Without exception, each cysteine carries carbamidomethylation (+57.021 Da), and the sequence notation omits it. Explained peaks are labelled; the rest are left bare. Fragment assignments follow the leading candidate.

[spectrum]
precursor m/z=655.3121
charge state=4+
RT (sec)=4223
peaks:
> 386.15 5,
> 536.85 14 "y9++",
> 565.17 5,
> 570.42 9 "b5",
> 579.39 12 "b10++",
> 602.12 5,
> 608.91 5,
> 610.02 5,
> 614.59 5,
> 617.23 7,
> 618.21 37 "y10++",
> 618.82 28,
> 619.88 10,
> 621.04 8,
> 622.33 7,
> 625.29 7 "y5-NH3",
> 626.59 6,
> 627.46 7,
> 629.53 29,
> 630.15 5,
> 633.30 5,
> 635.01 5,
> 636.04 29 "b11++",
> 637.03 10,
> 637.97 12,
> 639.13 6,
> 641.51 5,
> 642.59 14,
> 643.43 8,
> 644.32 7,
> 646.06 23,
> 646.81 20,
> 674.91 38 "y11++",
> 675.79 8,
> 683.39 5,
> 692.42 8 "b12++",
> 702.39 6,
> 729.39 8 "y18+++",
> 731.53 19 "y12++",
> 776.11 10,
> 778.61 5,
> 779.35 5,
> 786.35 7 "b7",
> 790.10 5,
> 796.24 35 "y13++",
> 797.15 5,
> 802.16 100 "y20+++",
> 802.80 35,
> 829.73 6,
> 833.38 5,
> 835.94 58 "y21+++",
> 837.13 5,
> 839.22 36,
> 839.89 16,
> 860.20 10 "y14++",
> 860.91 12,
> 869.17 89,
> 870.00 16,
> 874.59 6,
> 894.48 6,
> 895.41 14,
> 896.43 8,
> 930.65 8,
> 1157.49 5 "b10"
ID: LTAFHSEIEELLYSDVENDEHK (prob. 0.99)
Mods: none; Intensity explained: 41%; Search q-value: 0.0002; Precursor neutral mass: 2617.219 Da; Residues the ladder does not order: A3-F4, S6-E7, S14-K22

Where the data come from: Digestion was done with trypsin. The peptide ions were fragmented by CID. Expect fragment mass errors of up to 0.5 m/z.